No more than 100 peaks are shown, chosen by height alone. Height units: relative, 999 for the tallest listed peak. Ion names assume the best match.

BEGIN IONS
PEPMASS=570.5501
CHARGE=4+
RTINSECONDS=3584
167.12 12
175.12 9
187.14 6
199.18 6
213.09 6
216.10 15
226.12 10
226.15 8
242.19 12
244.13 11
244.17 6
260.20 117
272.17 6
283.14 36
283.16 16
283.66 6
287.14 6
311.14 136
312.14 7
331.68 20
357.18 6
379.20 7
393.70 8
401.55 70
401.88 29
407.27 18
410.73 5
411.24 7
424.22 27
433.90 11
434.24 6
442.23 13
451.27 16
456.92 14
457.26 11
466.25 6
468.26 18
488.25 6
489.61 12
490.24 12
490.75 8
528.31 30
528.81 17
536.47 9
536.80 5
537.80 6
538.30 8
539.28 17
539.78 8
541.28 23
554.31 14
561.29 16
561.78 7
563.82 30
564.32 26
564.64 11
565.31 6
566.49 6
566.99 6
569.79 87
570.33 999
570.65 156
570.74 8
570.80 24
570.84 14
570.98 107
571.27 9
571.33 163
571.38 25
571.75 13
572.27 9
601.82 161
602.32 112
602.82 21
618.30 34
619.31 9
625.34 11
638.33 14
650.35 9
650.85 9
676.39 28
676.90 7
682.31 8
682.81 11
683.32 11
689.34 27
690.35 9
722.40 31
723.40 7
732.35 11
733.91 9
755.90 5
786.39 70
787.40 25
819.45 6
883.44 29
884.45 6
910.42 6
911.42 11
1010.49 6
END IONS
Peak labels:
  175.12 y_1 +R
  272.17 y_2 +P
  490.24 y_4 +AM(+15.99)
  561.29 y_5 +A
  618.30 y_6 +G
  689.34 y_7 +A
  786.39 y_8 +P
  393.70 y_8^2
  883.44 y_9 +P
  442.23 y_9^2
  490.75 y_10^2 +P
  539.28 y_11^2 +P
  226.15 b_2 +KP
  411.24 b_5 +GGA
  468.26 b_6 +G
  565.31 b_7 +P
  283.16 b_7^2
  331.68 b_8^2 +P
  528.31 b_12^2
  601.82 b_13^2 +M(+15.99)
  401.55 b_13^3
  650.35 b_14^2 +P
  433.90 b_14^3
  466.25 b_15^3 +P
  554.31 y_6-64
  625.34 y_7-64
  722.40 y_8-64
  819.45 y_9-64
  226.12 b_6-17^2
  541.28 internal PKPAM(+15.99)
  638.33 internal PPKPAM(+15.99)
  283.66 b_7^2 13C
  401.88 b_13^3 13C
  434.24 b_14^3 13C
  528.81 b_12^2 13C
  539.78 y_11^2 13C
  602.32 b_13^2 13C
  602.82 b_13^2 13C2
  619.31 y_6 13C
  650.85 b_14^2 13C
  690.35 y_7 13C
  723.40 y_8-64 13C
  787.40 y_8 13C
  884.45 y_9 13C
Peptide: KPGGAGPPPKPAM(+15.99)PPPPAGAAM(+15.99)PR
Conf.: 98%
Runners-up: nothing close
Mods: oxidation on M13 and oxidation on M22; Formula: C101H163N29O27S2; Intensity explained: 30%; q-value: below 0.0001; Species: Drosophila melanogaster; Observed mass: 2278.171 Da; Stretches of unproven order: K1-P2, G3-A5, P9-A12, A21-M22

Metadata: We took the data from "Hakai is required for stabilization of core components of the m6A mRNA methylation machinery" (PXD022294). Sample organism: Drosophila melanogaster. Sample conditions: strain: S2R+; material: cells; genotype: control knockdown (lacZ dsRNA). Proteolytic enzyme: trypsin. MS/MS on Q Exactive Plus, fragmentation by HCD.